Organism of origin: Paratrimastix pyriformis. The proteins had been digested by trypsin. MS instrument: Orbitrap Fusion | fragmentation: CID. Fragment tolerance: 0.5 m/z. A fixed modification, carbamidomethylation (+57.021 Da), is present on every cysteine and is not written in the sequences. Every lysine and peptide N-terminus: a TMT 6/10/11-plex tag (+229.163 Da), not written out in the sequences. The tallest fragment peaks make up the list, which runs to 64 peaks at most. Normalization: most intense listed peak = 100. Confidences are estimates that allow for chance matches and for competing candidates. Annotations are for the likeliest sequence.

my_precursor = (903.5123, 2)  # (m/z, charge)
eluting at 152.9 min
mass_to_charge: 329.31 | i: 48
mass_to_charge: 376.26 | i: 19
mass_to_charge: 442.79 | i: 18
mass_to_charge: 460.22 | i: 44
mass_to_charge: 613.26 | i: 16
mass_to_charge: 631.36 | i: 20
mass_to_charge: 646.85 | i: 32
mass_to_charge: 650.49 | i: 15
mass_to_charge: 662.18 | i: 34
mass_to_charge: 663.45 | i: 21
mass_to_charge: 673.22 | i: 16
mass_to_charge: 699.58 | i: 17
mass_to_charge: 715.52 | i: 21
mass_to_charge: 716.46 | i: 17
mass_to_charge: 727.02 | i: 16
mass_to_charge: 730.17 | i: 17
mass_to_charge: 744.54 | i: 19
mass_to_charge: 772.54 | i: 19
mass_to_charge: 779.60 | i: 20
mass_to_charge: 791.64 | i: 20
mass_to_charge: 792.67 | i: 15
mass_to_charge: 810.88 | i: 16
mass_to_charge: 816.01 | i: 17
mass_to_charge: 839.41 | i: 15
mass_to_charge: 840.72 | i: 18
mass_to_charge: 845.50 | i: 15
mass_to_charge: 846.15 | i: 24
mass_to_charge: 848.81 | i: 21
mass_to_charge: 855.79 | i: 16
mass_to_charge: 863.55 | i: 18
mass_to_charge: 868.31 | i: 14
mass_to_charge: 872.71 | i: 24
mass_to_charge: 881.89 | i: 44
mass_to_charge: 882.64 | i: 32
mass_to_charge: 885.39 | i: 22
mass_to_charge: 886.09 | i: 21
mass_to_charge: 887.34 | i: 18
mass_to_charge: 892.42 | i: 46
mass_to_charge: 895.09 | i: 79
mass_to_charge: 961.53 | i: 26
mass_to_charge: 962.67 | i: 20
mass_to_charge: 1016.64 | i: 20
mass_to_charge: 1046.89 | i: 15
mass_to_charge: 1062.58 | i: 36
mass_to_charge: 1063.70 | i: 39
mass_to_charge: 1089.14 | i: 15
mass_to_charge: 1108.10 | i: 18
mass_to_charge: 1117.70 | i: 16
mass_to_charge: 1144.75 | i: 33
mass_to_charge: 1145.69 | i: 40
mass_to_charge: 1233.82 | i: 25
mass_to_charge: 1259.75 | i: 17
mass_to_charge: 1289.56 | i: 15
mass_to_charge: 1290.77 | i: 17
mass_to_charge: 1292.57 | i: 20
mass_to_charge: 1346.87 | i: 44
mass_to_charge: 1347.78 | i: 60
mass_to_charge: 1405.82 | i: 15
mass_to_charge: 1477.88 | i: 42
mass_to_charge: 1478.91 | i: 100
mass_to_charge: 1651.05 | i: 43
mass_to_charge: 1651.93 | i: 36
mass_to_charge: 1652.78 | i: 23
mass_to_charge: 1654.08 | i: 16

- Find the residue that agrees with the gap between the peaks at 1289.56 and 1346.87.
  That is a gap of 57.31, so it matches glycine (G) (residue mass 57.02).

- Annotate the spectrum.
  662.18 y6, 791.64 y7 +E, 961.53 y9 +GL, 1062.58 y10 +T, 1289.56 y13 +GGL, 1346.87 y14 +G, 1477.88 y15 +M, 329.31 b1 +V, 460.22 b2 +M, 631.36 b5 +GGG, 744.54 b6 +L, 845.50 b7 +T, 1144.75 b10 +GLE, 613.26 b5-H2O, 962.67 y9 13C

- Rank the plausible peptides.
  VMGGGLTGLEFLVGAR (prob. 99%)

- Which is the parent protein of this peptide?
  Actin (PAPYR_6621, A0ABQ8UHA1), residues 47 to 62.

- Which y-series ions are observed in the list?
  y6, y7, y9, y10, y13, y14 and y15.

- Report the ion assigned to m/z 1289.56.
  The m/z 1289.56 peak is y13, meaning the last 13 residues (GGLTGLEFLVGAR), charge 1+.

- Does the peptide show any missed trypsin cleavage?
  No missed sites.